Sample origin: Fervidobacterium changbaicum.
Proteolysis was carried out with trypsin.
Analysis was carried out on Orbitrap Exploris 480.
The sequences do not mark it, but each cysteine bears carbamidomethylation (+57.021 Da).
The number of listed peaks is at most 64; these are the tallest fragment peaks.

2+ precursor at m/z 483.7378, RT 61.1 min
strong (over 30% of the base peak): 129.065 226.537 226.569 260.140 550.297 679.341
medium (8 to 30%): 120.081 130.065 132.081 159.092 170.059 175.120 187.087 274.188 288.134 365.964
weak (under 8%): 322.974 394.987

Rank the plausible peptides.
#1 TWEFEVR (95%)

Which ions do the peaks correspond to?
F immonium 120.08, W immonium 159.09, y1 175.12, a2 260.14, y2 274.19, b2 288.13, y4 550.30, y5 679.34